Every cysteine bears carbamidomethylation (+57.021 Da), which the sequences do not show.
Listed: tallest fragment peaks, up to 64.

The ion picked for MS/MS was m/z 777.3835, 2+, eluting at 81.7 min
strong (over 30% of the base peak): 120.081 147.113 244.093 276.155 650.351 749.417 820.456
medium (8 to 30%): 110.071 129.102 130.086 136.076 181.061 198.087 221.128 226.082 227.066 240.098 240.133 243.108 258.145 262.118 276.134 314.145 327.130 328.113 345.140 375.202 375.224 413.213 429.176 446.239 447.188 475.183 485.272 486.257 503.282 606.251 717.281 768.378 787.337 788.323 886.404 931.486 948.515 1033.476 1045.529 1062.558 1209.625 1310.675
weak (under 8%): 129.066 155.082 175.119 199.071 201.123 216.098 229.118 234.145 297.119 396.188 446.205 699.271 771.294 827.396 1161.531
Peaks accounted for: 147.113 [y1 +K]; 276.155 [y2 +E]; 375.224 [y3 +V]; 503.282 [y4 +Q]; 650.351 [y5 +F]; 749.417 [y6 +V]; 820.456 [y7 +A]; 948.515 [y8 +Q]; 1062.558 [y9 +N]; 1209.625 [y10 +F]; 1310.675 [y11 +T]; 244.093 [b2 +QD]; 345.140 [b3 +T]; 606.251 [b5 +FN]; 129.102 [y1-H2O]; 130.086 [y1-NH3]; 258.145 [y2-H2O]; 485.272 [y4-H2O]; 486.257 [y4-NH3]; 931.486 [y8-NH3]; 1045.529 [y9-NH3]; 226.082 [b2-H2O]; 227.066 [b2-NH3]; 327.130 [b3-H2O]; 328.113 [b3-NH3]; 475.183 [b4-NH3]; 717.281 [b6-NH3]; 787.337 [b7-H2O]; 788.323 [b7-NH3]; 886.404 [b8-H2O]; 1033.476 [b9-H2O]; 1161.531 [b10-H2O]; 216.098 [a2]; 768.378 [precursor-H2O²⁺]; 201.123 [int(VE-CO)]; 229.118 [int(VE)]; 243.108 [int(NQ)]; 262.118 [int(FN)]; 276.134 [int(FQ)]; 314.145 [int(NQA)]; 375.202 [int(VFQ)]; 413.213 [int(NQAV)]; 446.239 [int(QAVF)]; 120.081 [F immonium]
Candidates, best first: {"QDTFNQAVFQVEK": "99%"}
Error: +0.2 ppm
Backbone bonds with an ion: 11 of 12
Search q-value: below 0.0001
Neutral mass: 1552.752 Da
Residues whose order the peaks leave open: Q1-D2

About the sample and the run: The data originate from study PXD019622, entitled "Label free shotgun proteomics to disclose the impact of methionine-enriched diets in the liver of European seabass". Species: Dicentrarchus labrax. Sample details: material: liver; time: 85 days of feeding. The protease here was trypsin. Instrument: Q Exactive.